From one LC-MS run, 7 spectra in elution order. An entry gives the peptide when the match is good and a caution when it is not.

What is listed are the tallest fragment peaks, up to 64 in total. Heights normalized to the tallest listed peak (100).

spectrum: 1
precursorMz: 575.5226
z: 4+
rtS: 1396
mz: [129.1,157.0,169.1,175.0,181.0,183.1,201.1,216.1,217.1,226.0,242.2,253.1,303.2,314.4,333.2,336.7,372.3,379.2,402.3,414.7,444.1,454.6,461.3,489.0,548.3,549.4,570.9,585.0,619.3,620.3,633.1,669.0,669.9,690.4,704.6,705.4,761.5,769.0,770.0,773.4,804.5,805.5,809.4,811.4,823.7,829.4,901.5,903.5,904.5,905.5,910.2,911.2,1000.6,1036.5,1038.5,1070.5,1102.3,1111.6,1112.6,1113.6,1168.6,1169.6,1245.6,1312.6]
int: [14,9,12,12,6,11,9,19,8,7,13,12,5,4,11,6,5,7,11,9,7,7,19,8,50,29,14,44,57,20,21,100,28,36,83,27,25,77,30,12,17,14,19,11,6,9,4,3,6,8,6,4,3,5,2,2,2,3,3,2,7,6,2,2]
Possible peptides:
1. ASHSEHHPDLGPAAEAAASQASR as its M+2 isotope (confidence 99%)
Monoisotopic mass: 2296.0581 Da; Intensity explained: 58%; From protein: Ubiquitin carboxyl-terminal hydrolase 19 (Usp19, Q3UJD6); Precursor neutral mass: 2298.061 Da (M+2 peak); Order not shown by the fragments: A1-G11, P12-A13, A21-S22
Explained peaks: 175.0: y1, 333.2: y3, 461.3: y4, 548.3: y5, 570.9: prec-H2O++++, 585.0: b11++, 619.3: y6, 620.3: y6 M+1, 633.1: b12++ or y19-H2O+++, 669.0: b13++, 690.4: y7, 704.6: b14++, 761.5: y8, 769.0: b15++, 804.5: b16++, 1112.6: y12-NH3, 1113.6: y12-NH3 M+1

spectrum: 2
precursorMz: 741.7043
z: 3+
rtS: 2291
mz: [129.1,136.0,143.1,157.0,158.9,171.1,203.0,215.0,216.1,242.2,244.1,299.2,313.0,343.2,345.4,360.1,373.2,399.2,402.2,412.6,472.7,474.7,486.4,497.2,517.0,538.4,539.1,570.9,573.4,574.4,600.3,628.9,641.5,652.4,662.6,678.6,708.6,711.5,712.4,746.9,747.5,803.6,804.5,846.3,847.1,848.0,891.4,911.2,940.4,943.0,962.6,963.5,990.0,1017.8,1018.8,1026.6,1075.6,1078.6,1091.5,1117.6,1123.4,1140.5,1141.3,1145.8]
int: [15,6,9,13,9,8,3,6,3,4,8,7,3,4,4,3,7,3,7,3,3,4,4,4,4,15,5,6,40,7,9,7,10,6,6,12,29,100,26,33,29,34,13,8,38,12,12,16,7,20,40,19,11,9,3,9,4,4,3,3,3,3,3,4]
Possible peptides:
1. GLQCQSLAPPSGREQAPEPTR as its M+1 isotope (confidence 99%)
Monoisotopic mass: 2221.0910 Da; Intensity explained: 44%; From protein: Putative ribosome-binding factor A, mitochondrial (Rbfa, Q6P3B9); Precursor neutral mass: 2222.091 Da (M+1 peak); Order not shown by the fragments: G1-L2, P9-S11, G12-E18, P19-R21
Explained peaks: 143.1: a2, 157.0: y1-H2O, 171.1: b2, 299.2: b3, 373.2: y3, 402.2: b4, 600.3: b6-NH3, 652.4: y6-H2O, 711.5: y13++, 746.9: y14++, 803.6: y15++, 847.1: y16++, 911.2: y17++, 962.6: y18++, 1026.6: y19++, 1140.5: y10

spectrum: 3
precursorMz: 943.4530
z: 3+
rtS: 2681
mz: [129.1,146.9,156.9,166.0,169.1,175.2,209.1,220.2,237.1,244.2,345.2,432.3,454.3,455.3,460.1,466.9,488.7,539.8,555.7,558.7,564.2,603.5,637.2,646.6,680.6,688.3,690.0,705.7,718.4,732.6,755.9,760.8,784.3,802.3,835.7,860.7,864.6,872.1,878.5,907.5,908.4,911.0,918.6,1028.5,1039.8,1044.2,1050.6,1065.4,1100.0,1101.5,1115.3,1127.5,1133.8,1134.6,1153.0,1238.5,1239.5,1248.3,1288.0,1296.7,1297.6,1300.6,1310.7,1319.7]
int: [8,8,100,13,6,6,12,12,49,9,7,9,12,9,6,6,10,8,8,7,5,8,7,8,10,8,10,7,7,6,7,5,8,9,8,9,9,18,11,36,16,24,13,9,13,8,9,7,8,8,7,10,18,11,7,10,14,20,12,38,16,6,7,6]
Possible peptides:
1. VHPGTSITASVTASSLASSS(ph)PPSGHSTPK (confidence 60%)
2. VHPGTSITASVTAS(ph)SLASSSPPSGHSTPK (confidence 10%)
3. VHPGTSITASVTASS(ph)LASSSPPSGHSTPK (confidence 10%)
Precursor neutral mass: 2827.337 Da
Explained peaks (best match): 129.1: y1-H2O, 209.1: a2, 237.1: b2, 244.2: y2, 345.2: y3, 432.3: y4, 454.3: y9++, 488.7: y10-H3PO4++, 690.0: b15-H2O++, 760.8: y15++, 864.6: b9, 907.5: y9, 908.4: y9 M+1, 911.0: prec-H3PO4+++, 1050.6: b11, 1248.3: y26++ or y12, 1296.7: y27++, 1319.7: y13

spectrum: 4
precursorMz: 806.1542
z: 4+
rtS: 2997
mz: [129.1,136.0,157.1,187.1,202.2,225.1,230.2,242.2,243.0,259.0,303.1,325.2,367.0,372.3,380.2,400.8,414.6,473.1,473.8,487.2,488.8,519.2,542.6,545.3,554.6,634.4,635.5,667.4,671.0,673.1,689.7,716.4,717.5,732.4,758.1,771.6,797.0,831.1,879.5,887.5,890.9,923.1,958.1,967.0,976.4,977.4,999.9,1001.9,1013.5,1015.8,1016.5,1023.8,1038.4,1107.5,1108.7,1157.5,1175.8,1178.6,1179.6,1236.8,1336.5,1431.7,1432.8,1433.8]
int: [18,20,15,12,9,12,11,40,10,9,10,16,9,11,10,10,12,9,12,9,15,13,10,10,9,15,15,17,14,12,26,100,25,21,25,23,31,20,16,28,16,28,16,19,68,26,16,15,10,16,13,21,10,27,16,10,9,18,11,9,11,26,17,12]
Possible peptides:
1. LQYKTPPPSYNSALTQPGVAMPTSGDSERK as its M+1 isotope (confidence 98%)
Monoisotopic mass: 3219.5870 Da; Intensity explained: 49%; From protein: UV radiation resistance-associated protein (Uvrag, Q8K245); Precursor neutral mass: 3220.588 Da (M+1 peak); Order not shown by the fragments: L1-Q2, Y3-Y10, L14-Q16, P17-V19, T23-D26, S27-E28, R29-K30
Explained peaks: 129.1: y1-H2O, 136.0: immonium Y, 242.2: b2, 303.1: y2, 488.8: y9++, 519.2: y4, 554.6: y16+++ or y10++, 634.4: y5 or b5, 716.4: y14++, 831.1: y16++ or y24+++, 879.5: y8, 887.5: y17++, 923.1: y18++, 967.0: y19++, 976.4: y9, 977.4: y9 M+1, 1023.8: y20++, 1107.5: y10, 1178.6: y11, 1179.6: y11 M+1, 1431.7: y14, 1432.8: y14 M+1

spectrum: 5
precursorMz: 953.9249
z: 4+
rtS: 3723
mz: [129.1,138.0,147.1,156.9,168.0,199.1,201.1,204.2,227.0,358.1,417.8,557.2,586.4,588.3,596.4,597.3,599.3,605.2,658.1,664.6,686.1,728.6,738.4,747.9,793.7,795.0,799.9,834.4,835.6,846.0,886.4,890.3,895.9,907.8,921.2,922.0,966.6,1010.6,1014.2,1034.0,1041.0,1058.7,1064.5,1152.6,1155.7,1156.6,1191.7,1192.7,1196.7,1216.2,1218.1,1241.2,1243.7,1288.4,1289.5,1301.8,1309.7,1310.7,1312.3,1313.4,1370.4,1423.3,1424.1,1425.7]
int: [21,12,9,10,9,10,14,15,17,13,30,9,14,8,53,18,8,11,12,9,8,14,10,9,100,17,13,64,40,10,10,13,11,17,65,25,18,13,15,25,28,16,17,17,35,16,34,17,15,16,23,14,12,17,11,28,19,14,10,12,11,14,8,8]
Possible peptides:
1. DLKGPSSQEDESGGLEDSPDRGACSTPEMPQFESVK as its M+3 isotope (confidence 80%)
2. DLKGPSSQEDESGGLEDSPDRGACSTPEMPQ(deam)FESVK as its M+2 isotope (confidence 10%)
From protein: Band 4.1-like protein 1 (Epb41l1, Q9Z2H5); Precursor neutral mass: 3811.670 Da (M+3 peak)
Explained peaks (best match): 129.1: y1-H2O, 147.1: y1, 201.1: a2, 417.8: y7++, 596.4: y10++, 834.4: y7, 835.6: y7 M+1, 1034.0: y19++, 1155.7: y21++, 1191.7: y10, 1192.7: y10 M+1, 1216.2: b24++, 1423.3: b28++, 1425.7: y27-H2O++

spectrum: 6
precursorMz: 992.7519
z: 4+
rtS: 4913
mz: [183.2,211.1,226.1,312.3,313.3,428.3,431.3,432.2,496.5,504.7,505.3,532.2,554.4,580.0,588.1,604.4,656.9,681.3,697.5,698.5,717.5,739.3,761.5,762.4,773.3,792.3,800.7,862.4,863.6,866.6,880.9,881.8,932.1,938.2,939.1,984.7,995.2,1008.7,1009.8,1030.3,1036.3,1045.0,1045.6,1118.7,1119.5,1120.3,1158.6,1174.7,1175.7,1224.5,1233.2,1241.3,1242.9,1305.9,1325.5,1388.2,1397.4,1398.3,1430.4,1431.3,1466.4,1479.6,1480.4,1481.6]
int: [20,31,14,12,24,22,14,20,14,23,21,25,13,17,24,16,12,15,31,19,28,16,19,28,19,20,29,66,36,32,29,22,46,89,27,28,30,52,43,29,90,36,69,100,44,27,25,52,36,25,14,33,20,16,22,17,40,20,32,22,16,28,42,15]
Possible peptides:
1. YRIVTQTPQSPSQNMFTINSETGDIVTVAAGLDREK as its M+1 isotope (confidence 90%)
Monoisotopic mass: 3965.9793 Da; Intensity explained: 47%; From protein: Cadherin-4 (Cdh4, P39038); Precursor neutral mass: 3966.978 Da (M+1 peak); Order not shown by the fragments: Y1-V4, T5-Q6, P8-S10, P11-Q13, N14-M15, T17-I18, S20-I25, V26-A30, G31-D33, R34-K36
Explained peaks: 432.2: y3, 532.2: b4, 580.0: y11++, 588.1: b10++, 697.5: y20+++, 717.5: y6, 761.5: b6, 862.4: b7, 863.6: b7 M+1, 866.6: b15++, 880.9: y17++, 932.1: y26+++, 938.2: y18++, 1036.3: y29+++ or y20-H2O++, 1045.0: y20++, 1118.7: y21++, 1158.6: y11, 1174.7: b10, 1175.7: b10 M+1, 1241.3: y23++, 1388.2: y26-H2O++, 1397.4: y26++

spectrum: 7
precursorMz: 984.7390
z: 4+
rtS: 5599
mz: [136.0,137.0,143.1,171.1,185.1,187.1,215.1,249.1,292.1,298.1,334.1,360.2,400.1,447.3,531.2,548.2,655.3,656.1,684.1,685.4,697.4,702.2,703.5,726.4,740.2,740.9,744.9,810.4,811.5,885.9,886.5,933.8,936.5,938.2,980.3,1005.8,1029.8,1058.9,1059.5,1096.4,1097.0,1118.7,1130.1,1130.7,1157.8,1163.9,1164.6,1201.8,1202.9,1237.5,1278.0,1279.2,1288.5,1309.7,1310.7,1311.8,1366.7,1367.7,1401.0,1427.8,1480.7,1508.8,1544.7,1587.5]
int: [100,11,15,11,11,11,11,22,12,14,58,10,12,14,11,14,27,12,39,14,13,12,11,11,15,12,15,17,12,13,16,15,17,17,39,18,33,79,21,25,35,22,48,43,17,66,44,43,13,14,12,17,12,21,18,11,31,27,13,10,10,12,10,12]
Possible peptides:
1. GLYLTTISATDEDSGKNADIVYQLGPNASFFDLDRK as its M+1 isotope (confidence 85%)
Monoisotopic mass: 3933.9272 Da; Intensity explained: 56%; From protein: Protocadherin 9 (Pcdh9, F8VPK8); Precursor neutral mass: 3934.927 Da (M+1 peak); Order not shown by the fragments: G1-L2, A9-D13, S14-V21, Q23-L24, P26-D32, L33-K36
Explained peaks: 136.0: immonium Y, 143.1: a2, 171.1: b2, 334.1: b3, 447.3: b4, 531.2: y4, 548.2: b5, 655.3: y11++, 684.1: y12++, 885.9: y15++, 980.3: prec-H2O++++, 1029.8: y28+++, 1058.9: y29+++, 1096.4: y30+++, 1118.7: b11-H2O, 1130.1: y31+++, 1163.9: y32+++, 1164.6: b22++, 1278.0: y23++, 1309.7: y11, 1310.7: y11 M+1, 1366.7: y12, 1367.7: y12 M+1, 1587.5: y29++

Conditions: Biological source: Mus musculus. The sample: strain: Swiss; material: brain synaptic membrane fraction; time: postnatal day 15. The enzyme used for digestion was trypsin. Fragmentation was carried out by HCD, with Orbitrap Fusion as the instrument. The fragment scans are low resolution (about ±0.5 m/z).